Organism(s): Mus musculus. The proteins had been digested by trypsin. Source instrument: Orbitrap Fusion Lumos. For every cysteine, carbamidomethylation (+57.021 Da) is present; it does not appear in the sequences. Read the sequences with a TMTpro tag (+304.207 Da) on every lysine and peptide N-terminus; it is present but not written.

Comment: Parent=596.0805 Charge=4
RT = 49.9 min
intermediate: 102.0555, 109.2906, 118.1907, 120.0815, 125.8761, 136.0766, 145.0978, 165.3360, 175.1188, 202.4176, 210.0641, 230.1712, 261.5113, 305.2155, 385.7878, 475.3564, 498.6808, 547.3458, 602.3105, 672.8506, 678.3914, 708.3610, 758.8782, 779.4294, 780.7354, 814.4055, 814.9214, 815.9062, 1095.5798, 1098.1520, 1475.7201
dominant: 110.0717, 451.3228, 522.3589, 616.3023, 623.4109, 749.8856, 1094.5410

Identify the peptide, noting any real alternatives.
{"ELMTEGEHIATEITAK": 0.99}

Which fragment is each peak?
102.06 is imm. E; 110.07 is imm. H; 305.22 is whole tag; 451.32 is y1; 522.36 is y2; 547.35 is b2; 616.30 is b8++; 623.41 is y3; 672.85 is b9++; 678.39 is b3; 708.36 is b10++; 749.89 is b11-H2O++; 758.88 is b11++; 779.43 is b4; 814.41 is b12-H2O++; 1094.54 is b7